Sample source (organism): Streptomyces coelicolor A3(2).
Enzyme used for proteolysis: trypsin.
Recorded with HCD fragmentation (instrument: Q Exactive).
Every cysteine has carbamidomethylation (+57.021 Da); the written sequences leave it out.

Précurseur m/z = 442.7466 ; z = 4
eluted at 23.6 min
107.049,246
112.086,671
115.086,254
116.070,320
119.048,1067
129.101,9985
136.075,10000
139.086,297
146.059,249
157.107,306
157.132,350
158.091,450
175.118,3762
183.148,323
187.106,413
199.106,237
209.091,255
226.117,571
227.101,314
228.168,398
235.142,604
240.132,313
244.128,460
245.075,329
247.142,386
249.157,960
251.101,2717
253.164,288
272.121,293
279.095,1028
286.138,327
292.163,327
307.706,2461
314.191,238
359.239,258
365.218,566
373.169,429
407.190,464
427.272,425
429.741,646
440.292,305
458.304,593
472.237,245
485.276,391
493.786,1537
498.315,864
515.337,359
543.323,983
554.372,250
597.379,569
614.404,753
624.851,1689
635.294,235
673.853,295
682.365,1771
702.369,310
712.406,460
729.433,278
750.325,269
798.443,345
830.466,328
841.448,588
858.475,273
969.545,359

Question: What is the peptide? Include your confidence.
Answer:
  LYKDYVKEDVAIRR (confidence 99%)

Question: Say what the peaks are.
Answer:
136.075,imm. Y
175.118,y1
251.101,int DY-28
307.706,y5^2
682.365,y11^2
624.851,y10^2
493.786,y8^2
279.095,int DY
543.323,y9^2
249.157,a2
498.315,y4-17
614.404,y5
112.086,imm. R-17
429.741,y7^2
841.448,y7-17
597.379,y5-17
365.218,y6^2
407.190,int YKD
244.128,int KD
712.406,y6-17
158.091,y1-17
373.169,int KED
427.272,y3-17
228.168,int VK
485.276,y8-17^2
515.337,y4
969.545,y8-17
245.075,int ED
286.138,int DVA
292.163,int YK
157.107,y1-18
440.292,int VAIR
673.853,y11-17^2
729.433,y6
858.475,y7
472.237,int VKED
314.191,y2-17

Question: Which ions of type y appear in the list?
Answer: y1, y4, y5, y6, y7, y8, y9, y10 and y11.

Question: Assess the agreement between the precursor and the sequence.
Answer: Expected m/z 442.7493; deviation -6.0 ppm.

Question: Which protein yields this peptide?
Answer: Small ribosomal subunit protein uS3 (rpsC, Q9L0D4), residues 27 to 40.

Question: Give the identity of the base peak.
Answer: The peak at m/z 136.075 is the ion imm. Y, which here means the immonium ion of tyrosine.